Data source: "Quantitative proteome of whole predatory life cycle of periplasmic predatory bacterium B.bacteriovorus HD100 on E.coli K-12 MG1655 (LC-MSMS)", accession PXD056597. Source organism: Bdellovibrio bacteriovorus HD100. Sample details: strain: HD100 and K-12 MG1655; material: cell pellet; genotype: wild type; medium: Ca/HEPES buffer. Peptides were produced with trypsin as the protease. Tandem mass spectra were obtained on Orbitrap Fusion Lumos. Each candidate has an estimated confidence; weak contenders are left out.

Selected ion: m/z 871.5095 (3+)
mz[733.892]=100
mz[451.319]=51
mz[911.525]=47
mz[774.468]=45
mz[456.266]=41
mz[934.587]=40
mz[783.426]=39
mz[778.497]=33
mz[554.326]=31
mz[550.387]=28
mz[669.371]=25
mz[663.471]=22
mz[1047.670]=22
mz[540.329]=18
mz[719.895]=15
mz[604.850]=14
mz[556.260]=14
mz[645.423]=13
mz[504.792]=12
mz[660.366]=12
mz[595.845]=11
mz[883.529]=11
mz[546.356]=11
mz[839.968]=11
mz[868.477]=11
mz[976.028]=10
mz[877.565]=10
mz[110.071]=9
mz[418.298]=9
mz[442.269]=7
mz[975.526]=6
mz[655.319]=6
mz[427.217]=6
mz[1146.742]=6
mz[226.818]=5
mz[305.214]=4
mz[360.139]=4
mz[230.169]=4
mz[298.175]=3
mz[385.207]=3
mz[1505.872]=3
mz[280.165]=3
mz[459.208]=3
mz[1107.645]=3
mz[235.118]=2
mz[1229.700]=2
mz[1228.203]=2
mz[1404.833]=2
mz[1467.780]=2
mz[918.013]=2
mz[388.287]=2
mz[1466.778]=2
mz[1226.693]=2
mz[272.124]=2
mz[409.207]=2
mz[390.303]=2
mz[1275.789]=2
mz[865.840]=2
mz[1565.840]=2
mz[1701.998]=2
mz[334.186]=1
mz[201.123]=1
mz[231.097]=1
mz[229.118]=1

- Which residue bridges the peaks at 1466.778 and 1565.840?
  The difference is 99.062, which corresponds to valine (V), residue mass 99.068.

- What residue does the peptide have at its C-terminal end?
  That is lysine (K).

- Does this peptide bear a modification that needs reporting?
  Yes. To be listed: a TMTpro tag on the N-terminus and a TMTpro tag on K18.

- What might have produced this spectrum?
  1) [+304.2071]-LQVEHPVTEEVLGVDLVK[+304.2071] (prob. 99%)

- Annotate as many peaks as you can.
  451.319 [y1], 550.387 [y2], 663.471 [y3], 778.497 [y4], 877.565 [y5], 934.587 [y6], 1047.670 [y7], 1146.742 [y8], 1275.789 [y9], 1404.833 [y10], 1505.872 [y11], 1701.998 [y13], 418.298 [b1], 546.356 [b2], 645.423 [b3], 774.468 [b4], 911.525 [b5], 456.266 [b5++], 504.792 [b6++], 1107.645 [b7], 554.326 [b7++], 604.850 [b8++], 669.371 [b9++], 1466.778 [b10], 733.892 [b10++], 1565.840 [b11], 783.426 [b11++], 839.968 [b12++], 868.477 [b13++], 918.013 [b14++], 975.526 [b15++], 976.028 [y15-NH3++], 595.845 [b8-H2O++], 660.366 [b9-H2O++], 390.303 [a1], 883.529 [a5], 865.840 [precursor-NH3+++], 201.123 [int VT], 229.118 [int VE], 231.097 [int TE], 235.118 [int HP], 272.124 [int GVD], 280.165 [int PVT-H2O], 298.175 [int PVT], 334.186 [int HPV], 360.139 [int TEE], 385.207 [int LGVD], 427.217 [int PVTE], 459.208 [int VTEE], 556.260 [int PVTEE], 110.071 [imm. H], 305.214 [whole tag], 1467.780 [b10 isotope]

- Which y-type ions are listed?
  y1, y2, y3, y4, y5, y6, y7, y8, y9, y10, y11 and y13.

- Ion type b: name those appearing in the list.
  b1, b2, b3, b4, b5, b6, b7, b8, b9, b10, b11, b12, b13, b14 and b15.

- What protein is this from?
  Pyruvate carboxylase (Bd3578, Q6MHG7), residues 294 to 311.

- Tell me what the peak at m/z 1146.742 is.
  That's y8 at m/z 1146.742, in other words the last 8 residues (VLGVDLVK), charge 1+.